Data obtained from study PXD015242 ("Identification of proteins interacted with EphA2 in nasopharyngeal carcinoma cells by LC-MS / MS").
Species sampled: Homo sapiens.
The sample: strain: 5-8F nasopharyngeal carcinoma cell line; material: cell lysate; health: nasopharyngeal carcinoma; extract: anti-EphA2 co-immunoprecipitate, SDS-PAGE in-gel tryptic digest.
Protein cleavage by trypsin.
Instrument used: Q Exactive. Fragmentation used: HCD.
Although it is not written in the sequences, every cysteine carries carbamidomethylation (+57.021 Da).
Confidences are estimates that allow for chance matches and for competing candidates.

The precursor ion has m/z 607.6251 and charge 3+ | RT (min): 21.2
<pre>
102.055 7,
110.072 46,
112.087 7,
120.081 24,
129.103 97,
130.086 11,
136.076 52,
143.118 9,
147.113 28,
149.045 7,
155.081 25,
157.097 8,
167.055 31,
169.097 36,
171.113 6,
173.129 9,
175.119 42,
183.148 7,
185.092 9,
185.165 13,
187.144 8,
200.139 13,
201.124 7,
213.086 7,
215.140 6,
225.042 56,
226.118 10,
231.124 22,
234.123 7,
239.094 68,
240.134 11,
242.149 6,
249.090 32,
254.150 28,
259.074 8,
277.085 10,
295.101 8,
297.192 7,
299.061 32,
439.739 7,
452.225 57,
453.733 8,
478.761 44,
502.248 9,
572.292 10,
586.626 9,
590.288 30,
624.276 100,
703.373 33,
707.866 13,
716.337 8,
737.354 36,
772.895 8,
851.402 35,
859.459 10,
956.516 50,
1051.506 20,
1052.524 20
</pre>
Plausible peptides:
#1 M(ox)EIDKHSLNIGDYNR (confident)
Precursor error: +0.6 ppm
Share of listed intensity explained: 34%
Backbone bonds with an ion: 6 of 14
From protein: Trinucleotide repeat-containing gene 6A protein (TNRC6A, Q8NDV7)
Protein's organism: Homo sapiens
Precursor neutral mass: 1819.853 Da
Fragment matches:
  624.276 y5
  452.225 y3
  136.076 Imm-Y
  110.072 Imm-H
  175.119 y1
  737.354 y6
  851.402 y7
  249.090 a2
  277.085 b2
  259.074 b2-H2O
  772.895 y13²⁺
  112.087 Imm-R-NH3
  213.086 b2-CH4SO
  102.055 Imm-E
Probably co-isolated: VSAPGVLTAQDR (2+), giving y5 590.288, y6 703.373, y8 859.459, y9 956.516